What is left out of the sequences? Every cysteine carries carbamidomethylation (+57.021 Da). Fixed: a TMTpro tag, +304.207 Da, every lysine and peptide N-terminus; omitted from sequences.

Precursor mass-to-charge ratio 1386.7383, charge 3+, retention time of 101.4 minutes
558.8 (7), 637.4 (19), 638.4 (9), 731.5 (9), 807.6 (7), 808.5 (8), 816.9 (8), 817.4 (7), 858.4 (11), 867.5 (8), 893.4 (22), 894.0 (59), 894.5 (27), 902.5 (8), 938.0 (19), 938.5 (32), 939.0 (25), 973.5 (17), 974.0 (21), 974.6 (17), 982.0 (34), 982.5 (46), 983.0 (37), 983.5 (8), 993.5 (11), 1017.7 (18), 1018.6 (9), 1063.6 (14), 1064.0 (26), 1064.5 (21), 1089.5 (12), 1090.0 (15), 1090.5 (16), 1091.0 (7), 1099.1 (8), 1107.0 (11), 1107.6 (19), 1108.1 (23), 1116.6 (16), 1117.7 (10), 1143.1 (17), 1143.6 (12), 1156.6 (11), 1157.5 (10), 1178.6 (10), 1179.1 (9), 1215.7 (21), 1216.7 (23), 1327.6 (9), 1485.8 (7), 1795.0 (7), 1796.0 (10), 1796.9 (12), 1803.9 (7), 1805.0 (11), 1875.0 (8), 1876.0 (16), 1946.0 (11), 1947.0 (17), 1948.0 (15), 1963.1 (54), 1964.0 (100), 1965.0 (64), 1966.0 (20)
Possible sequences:
1) VVDITGQVVTEDATAAASYPAPVITDIYGEAVDAK (90%)
Calculated monoisotopic mass: 4157.1917 Da
Intensity explained: 31%
Backbone bonds with an ion: 15 of 34
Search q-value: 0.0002
Organism: Streptomyces formicae
Order not fixed by the main ion series: V1-I4, T5-Q7, T10-A15, P20-A21, P22-I24, T25-I27, G29-E30, A31-V32, D33-K35
What each peak is:
y16 1963.1
y16(2+) 982.5
y17(2+) 1064.0
b17(2+) 974.0
b9 1215.7
y3 637.4
b7 1017.7
b8 1116.6
b19-H2O(2+) 1089.5
y18(2+) 1107.0
b17 1946.0
y8 1156.6
y7 993.5
y8+i 1157.5
b8+i 1117.7
b7+i 1018.6
b4 731.5
y3+i 638.4
b16 1875.0
b8(2+) 558.8
b15 1803.9
y14 1795.0
y11 1485.8
y5 807.6

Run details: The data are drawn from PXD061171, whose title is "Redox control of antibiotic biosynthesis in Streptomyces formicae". The origin of the sample is Streptomyces formicae. Recorded for this sample: material: whole-cell biomass; medium: SFM agar; time: 5 days growth. Proteolytic enzyme: trypsin. Acquisition: CID on Orbitrap Eclipse. Expect fragment mass errors of up to 0.5 m/z.